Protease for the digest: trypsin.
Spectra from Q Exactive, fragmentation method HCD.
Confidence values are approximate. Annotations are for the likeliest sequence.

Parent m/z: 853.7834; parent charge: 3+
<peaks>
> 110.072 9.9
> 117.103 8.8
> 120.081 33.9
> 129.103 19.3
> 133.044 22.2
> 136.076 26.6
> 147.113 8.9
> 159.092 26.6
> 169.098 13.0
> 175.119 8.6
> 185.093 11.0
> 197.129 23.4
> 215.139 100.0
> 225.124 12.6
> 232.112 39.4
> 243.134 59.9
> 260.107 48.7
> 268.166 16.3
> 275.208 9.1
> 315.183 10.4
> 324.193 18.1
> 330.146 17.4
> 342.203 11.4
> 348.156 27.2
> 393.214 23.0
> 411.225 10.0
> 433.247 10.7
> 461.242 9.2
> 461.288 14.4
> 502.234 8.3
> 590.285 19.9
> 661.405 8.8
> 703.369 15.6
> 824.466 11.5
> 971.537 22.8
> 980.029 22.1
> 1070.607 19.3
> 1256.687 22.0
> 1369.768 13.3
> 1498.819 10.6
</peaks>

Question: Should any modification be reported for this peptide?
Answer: Yes, list carbamidomethylation on C4.

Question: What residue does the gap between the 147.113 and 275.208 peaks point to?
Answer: The two peaks differ by 128.095; this matches lysine (K), residue mass 128.095.

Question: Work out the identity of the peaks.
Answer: 120.08 (immonium F), 129.10 (y1-H2O), 133.04 (immonium C(cam)), 136.08 (immonium Y), 147.11 (y1), 159.09 (immonium W), 185.09 (int PS), 197.13 (int VP), 215.14 (a2), 225.12 (b2-H2O), 232.11 (int VC(cam)-CO), 243.13 (b2), 260.11 (int VC(cam)), 275.21 (y2), 315.18 (int WK), 324.19 (b3-H2O), 330.15 (int PSY-H2O), 342.20 (b3), 348.16 (int PSY), 461.24 (int PSYL), 461.29 (y3), 502.23 (b4), 590.29 (int PSYLE), 661.41 (y5), 703.37 (int PSYLEL), 824.47 (y6), 971.54 (y7), 980.03 (y15++), 1070.61 (y8), 1256.69 (y9), 1369.77 (y10), 1498.82 (y11)

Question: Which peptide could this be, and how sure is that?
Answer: EIVC(cam)VPSYLELWVFYTVWKK (0.99)

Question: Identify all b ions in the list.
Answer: b2, b3 and b4.

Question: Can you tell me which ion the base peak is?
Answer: At m/z 215.139 the ion is a2, which denotes the first 2 residues (EI), charge 1+, minus CO.

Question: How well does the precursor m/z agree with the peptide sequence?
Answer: Against the calculated m/z of 853.7834, the error is 0.0 ppm.